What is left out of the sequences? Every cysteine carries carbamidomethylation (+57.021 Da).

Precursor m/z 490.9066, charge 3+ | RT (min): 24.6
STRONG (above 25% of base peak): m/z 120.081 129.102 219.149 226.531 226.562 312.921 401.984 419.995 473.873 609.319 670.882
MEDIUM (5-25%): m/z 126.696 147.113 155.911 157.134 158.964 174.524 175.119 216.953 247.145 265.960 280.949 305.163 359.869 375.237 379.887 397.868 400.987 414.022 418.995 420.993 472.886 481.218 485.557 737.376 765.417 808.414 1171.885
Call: FVASEEAGAPPMHK
Assignment confidence: good, 90%
Other contenders: nothing close
Modifications: none | Monoisotopic mass: 1469.6973 Da | Precursor error: +0.5 ppm | Share of listed intensity explained: 33% | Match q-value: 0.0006 | Neutral mass: 1469.698 Da | Residues the ladder does not order: F1-V2, A3-E6, G8-A9, P10-H13
Fragment matches: 120.081 [immonium F] | 129.102 [y1-H2O] | 147.113 [y1] | 219.149 [a2] | 247.145 [b2] | 305.163 [y5 2+] | 609.319 [y5] | 737.376 [y7] | 808.414 [y8]

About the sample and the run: The sample analysed here came from Fomitopsis pinicola. Protease used: trypsin. Tandem mass spectra were obtained on Orbitrap Exploris 480.